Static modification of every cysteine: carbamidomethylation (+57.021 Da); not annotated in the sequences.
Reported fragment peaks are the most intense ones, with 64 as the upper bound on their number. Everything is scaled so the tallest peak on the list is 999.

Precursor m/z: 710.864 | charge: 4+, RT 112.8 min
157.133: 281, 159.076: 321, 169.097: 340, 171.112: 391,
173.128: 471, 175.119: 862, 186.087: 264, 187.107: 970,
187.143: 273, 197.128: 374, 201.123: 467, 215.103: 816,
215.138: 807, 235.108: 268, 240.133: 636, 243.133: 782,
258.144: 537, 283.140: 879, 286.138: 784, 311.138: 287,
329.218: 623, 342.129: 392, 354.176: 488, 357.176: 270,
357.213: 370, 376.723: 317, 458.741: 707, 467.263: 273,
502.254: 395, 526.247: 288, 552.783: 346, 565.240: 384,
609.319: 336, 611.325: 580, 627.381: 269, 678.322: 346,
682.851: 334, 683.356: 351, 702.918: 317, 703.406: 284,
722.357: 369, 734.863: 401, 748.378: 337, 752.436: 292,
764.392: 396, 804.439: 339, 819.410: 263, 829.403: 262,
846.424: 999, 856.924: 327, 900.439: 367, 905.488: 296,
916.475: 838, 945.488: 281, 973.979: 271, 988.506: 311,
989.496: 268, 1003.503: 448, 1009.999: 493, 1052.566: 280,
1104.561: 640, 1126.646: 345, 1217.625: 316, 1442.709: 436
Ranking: {"LSGVPGQALAFSGQYFLTSPAHGHLER": "confident, 99%"}
Mods: none; Theoretical neutral mass: 2839.4406 Da; Cleavages seen: 17 of 26; From protein: Lipoprotein, putative (SPO1250, Q5LU10); Residues: 119-145; Organism: Ruegeria pomeroyi; Measured neutral mass: 2839.427 Da
What each peak is:
* 846.424 = b25 3+
* 283.140 = PGQ internal
* 175.119 = y1
* 916.475 = y8
* 215.138 = LT internal
* 286.138 = TSP internal
* 243.133 = LE internal
* 458.741 = y8 2+
* 1104.561 = y10
* 240.133 = b3-H2O
* 329.218 = a4
* 611.325 = y5
* 258.144 = b3
* 354.176 = PGQA internal
* 173.128 = a2
* 201.123 = b2
* 1003.503 = y9
* 764.392 = y13 2+
* 502.254 = y9 2+
* 197.128 = VP internal
* 357.213 = b4
* 900.439 = y16 2+
* 683.356 = y12 2+ isotope
* 552.783 = y10 2+
* 169.097 = PA internal
* 748.378 = y6
* 609.319 = y11 2+
* 682.851 = y12 2+
* 856.924 = y15 2+
* 1217.625 = y11
* 311.138 = YF internal
* 467.263 = PGQAL internal
* 187.143 = LT-CO internal
* 973.979 = y17 2+
* 357.176 = TSPA internal
* 235.108 = FS internal
* 186.087 = GQ internal
* 819.410 = y7

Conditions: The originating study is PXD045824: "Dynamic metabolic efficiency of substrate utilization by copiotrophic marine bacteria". Organisms in this study: Alteromonas macleodii and Ruegeria pomeroyi DSS-3. The protease here was trypsin. Instrument for these spectra: Orbitrap Fusion.